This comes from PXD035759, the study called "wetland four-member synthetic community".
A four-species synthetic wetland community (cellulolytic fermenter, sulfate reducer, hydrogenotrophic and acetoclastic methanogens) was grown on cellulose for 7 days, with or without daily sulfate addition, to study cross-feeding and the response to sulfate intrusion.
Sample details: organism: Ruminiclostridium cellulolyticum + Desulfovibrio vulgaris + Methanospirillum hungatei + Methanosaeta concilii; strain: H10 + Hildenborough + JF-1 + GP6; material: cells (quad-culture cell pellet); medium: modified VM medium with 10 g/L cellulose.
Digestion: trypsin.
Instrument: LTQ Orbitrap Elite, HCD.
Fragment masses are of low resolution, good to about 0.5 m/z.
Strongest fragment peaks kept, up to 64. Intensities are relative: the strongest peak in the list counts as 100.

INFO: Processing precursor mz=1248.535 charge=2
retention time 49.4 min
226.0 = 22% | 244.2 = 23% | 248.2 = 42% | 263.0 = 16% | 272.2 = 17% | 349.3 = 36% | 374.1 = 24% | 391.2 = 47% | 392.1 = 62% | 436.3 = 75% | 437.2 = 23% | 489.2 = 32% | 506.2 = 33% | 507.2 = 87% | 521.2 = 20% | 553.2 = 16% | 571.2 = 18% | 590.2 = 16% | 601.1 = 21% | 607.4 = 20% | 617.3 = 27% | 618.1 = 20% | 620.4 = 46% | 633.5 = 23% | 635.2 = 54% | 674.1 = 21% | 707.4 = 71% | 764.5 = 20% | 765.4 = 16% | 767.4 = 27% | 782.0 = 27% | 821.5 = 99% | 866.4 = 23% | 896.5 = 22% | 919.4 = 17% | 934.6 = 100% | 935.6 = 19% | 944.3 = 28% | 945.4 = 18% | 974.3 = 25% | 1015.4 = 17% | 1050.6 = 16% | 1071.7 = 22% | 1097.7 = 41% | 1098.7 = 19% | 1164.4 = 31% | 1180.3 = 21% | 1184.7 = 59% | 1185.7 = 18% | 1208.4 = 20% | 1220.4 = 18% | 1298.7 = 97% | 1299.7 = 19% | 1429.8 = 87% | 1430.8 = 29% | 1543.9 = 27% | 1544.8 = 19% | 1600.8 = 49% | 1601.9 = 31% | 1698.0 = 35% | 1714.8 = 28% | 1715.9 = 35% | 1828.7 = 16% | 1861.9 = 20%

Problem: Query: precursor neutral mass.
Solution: 2495.055 Da, found by subtracting 1.00728 from the m/z and multiplying the difference by 2.

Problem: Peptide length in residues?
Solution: Residue count: 22.

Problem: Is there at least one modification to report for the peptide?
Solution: Yes. Modification(s): oxidation on M3.

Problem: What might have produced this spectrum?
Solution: NEM[+15.9949]DEFNGNMNSYLNSLASTTK
ID confidence: near certain

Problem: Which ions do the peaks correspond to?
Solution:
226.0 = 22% ? | 244.2 = 23% b2 | 248.2 = 42% y2 | 263.0 = 16% ? | 272.2 = 17% ? | 349.3 = 36% y3 | 374.1 = 24% b3-NH3 | 391.2 = 47% b3 | 392.1 = 62% ? | 436.3 = 75% y4 | 437.2 = 23% y4 M+1 | 489.2 = 32% b4-NH3 | 506.2 = 33% b4 | 507.2 = 87% y5 | 521.2 = 20% ? | 553.2 = 16% ? | 571.2 = 18% ? | 590.2 = 16% ? | 601.1 = 21% ? | 607.4 = 20% ? | 617.3 = 27% b5-H2O | 618.1 = 20% b5-NH3 | 620.4 = 46% y6 | 633.5 = 23% ? | 635.2 = 54% b5 | 674.1 = 21% ? | 707.4 = 71% y7 | 764.5 = 20% ? | 765.4 = 16% ? | 767.4 = 27% ? | 782.0 = 27% ? | 821.5 = 99% y8 | 866.4 = 23% ? | 896.5 = 22% b7 | 919.4 = 17% ? | 934.6 = 100% y9 | 935.6 = 19% y9 M+1 | 944.3 = 28% ? | 945.4 = 18% ? | 974.3 = 25% ? | 1015.4 = 17% ? | 1050.6 = 16% ? | 1071.7 = 22% ? | 1097.7 = 41% y10 | 1098.7 = 19% y10 M+1 | 1164.4 = 31% ? | 1180.3 = 21% ? | 1184.7 = 59% y11 | 1185.7 = 18% y11 M+1 | 1208.4 = 20% ? | 1220.4 = 18% ? | 1298.7 = 97% y12 | 1299.7 = 19% y12 M+1 | 1429.8 = 87% y13 | 1430.8 = 29% y13 M+1 | 1543.9 = 27% y14 | 1544.8 = 19% y14 M+1 | 1600.8 = 49% y15 | 1601.9 = 31% y15 M+1 | 1698.0 = 35% ? | 1714.8 = 28% y16 | 1715.9 = 35% y16 M+1 | 1828.7 = 16% ? | 1861.9 = 20% y17

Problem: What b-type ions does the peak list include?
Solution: b2, b3, b4, b5 and b7.

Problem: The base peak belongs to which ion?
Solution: Ion: y9. m/z: 934.6. Corresponds to the last 9 residues (LNSLASTTK), charge 1+.

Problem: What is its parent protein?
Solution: PpiC-type peptidyl-prolyl cis-trans isomerase (Ccel_0751, B8I7X2, Ruminiclostridium cellulolyticum), residues 115 to 136.